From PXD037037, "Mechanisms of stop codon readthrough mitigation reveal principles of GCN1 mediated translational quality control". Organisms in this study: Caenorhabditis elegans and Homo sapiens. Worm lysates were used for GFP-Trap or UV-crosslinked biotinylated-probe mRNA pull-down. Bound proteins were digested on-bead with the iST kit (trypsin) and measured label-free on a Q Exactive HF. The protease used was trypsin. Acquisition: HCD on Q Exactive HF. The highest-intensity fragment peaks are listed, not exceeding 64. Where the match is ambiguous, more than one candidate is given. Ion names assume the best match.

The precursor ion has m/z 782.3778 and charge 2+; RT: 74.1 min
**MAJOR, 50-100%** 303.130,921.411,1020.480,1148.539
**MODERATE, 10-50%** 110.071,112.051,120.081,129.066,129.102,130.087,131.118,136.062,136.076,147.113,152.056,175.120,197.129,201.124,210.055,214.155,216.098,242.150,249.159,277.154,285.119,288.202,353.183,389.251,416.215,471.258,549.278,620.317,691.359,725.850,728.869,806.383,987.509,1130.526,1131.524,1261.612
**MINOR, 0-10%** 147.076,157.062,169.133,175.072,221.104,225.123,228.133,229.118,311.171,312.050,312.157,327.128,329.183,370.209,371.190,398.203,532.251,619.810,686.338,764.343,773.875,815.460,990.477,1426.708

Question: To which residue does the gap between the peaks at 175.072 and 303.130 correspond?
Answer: gap=128.058; residue=glutamine (Q); residue mass=128.059

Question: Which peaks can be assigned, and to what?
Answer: 175.12 y1, 288.20 y2, 389.25 y3, 549.28 y4, 620.32 y5, 691.36 y6, 806.38 y7, 921.41 y8, 1020.48 y9, 1148.54 y10, 1261.61 y11, 175.07 b2, 303.13 b3, 416.22 b4, 532.25 y4-17, 1130.53 y10-18, 1131.52 y10-17, 686.34 y12-18^2+, 157.06 b2-18, 285.12 b3-18, 398.20 b4-18, 147.08 a2, 214.16 internal-QL-28, 216.10 internal-SQ, 228.13 internal-QV, 242.15 internal-QL, 311.17 internal-SQL-18, 329.18 internal-SQL, 370.21 internal-QLQ

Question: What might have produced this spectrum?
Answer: SSQLQVDDAAC(cam)TIR
Probability correct: 0.99

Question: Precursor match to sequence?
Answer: The theoretical value, m/z 782.3752, yields a relative error of +3.3 ppm.